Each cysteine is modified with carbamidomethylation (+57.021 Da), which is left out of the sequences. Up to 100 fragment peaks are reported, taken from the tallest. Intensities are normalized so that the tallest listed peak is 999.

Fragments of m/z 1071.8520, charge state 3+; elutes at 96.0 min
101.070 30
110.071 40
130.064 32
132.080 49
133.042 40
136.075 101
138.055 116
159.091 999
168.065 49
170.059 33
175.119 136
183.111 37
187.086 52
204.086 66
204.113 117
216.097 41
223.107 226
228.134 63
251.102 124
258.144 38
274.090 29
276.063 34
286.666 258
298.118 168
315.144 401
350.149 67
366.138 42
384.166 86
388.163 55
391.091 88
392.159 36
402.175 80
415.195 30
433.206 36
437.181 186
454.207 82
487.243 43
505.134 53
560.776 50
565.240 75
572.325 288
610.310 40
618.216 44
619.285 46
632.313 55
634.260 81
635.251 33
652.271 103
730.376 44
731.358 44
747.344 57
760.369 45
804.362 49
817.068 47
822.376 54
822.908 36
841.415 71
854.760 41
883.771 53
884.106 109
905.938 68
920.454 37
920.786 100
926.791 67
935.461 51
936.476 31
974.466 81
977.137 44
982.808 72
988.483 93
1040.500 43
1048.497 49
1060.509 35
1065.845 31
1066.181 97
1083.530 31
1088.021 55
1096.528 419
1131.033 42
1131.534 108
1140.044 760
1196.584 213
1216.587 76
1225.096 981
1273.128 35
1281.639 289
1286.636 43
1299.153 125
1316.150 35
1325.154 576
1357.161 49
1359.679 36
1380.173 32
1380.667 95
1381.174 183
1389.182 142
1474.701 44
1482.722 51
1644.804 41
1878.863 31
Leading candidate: SYWQSLGISPFHEYAEVVFTANDSGPRR, 0.99
Precursor mass error: +0.8 ppm
Intensity explained: 75%
Cleavages seen: 16 of 27
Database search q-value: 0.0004
From protein: Transthyretin (TTR, F6UL68)
Residues: 97-124
Species: Equus caballus
Order not fixed by the main ion series: S1-Y2, P10-F11, Y14-V17, T20-D23, S24-R27
Peak annotations: 175.12 -> y(1)+, 572.33 -> y(5)+, 286.67 -> y(5)++, 487.24 -> y(9)++, 560.78 -> y(10)++, 610.31 -> y(11)++, 841.42 -> y(15)++, 905.94 -> y(16)++, 974.47 -> y(17)++, 1096.53 -> y(19)++, 1140.04 -> y(20)++, 1196.58 -> y(21)++, 1225.10 -> y(22)++, 1281.64 -> y(23)++, 1325.15 -> y(24)++, 1389.18 -> y(25)++, 988.48 -> y(26)+++, 251.10 -> b(2)+, 437.18 -> b(3)+, 565.24 -> b(4)+, 652.27 -> b(5)+, 822.38 -> b(7)+, 935.46 -> b(8)+, 1088.02 -> y(19)-NH3++, 1131.03 -> y(20)-H2O++, 1131.53 -> y(20)-NH3++, 1216.59 -> y(22)-NH3++, 1273.13 -> y(23)-NH3++, 1316.15 -> y(24)-H2O++, 1380.17 -> y(25)-H2O++, 1380.67 -> y(25)-NH3++, 634.26 -> b(5)-H2O+, 635.25 -> b(5)-NH3+, 747.34 -> b(6)-H2O+, 804.36 -> b(7)-H2O+, 223.11 -> a(2)+, 1065.85 -> parent-H2O+++, 1066.18 -> parent-NH3+++, 216.10 -> internal QS, 258.14 -> internal SLG, 315.14 -> internal WQ, 350.15 -> internal YW, 384.17 -> internal WQS-H2O, 402.18 -> internal WQS, 101.07 -> immonium Q, 110.07 -> immonium H, 136.08 -> immonium Y, 159.09 -> immonium W, 1381.17 -> y(25)-NH3++ M+1

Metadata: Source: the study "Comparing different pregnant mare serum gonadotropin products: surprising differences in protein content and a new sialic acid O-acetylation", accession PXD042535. The sample is from Equus caballus. Sample details: material: pregnant mare serum gonadotropin product; product: company D. The enzyme used for digestion was trypsin. Acquisition was done on Q Exactive.